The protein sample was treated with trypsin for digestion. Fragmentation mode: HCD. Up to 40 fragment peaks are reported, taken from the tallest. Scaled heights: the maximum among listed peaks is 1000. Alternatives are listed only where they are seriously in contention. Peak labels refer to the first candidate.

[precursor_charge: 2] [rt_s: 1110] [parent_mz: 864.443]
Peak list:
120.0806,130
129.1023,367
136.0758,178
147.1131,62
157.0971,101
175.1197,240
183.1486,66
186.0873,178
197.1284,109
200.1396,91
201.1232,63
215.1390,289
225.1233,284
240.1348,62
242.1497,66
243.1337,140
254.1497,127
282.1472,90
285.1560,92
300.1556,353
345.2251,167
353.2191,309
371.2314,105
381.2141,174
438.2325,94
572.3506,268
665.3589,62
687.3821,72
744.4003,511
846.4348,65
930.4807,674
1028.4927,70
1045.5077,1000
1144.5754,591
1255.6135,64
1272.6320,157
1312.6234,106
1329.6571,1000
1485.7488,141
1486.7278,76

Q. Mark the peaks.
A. internal GV-28 129.1023 | internal GV 157.0971 | y1 175.1197 | internal GQ 186.0873 | a2 215.1390 | b2-18 225.1233 | b2 243.1337 | b3-18 282.1472 | internal VGQ 285.1560 | b3 300.1556 | y3 345.2251 | b4-18 381.2141 | b5-18 438.2325 | y5 572.3506 | b7-18 665.3589 | y6 687.3821 | y7 744.4003 | y8 930.4807 | y9 1045.5077 | y10 1144.5754 | y11-17 1255.6135 | y11 1272.6320 | y12-17 1312.6234 | y12 1329.6571 | y14 1485.7488

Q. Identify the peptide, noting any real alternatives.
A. {"ELGVGQVDWGDNLGLR": "99%"}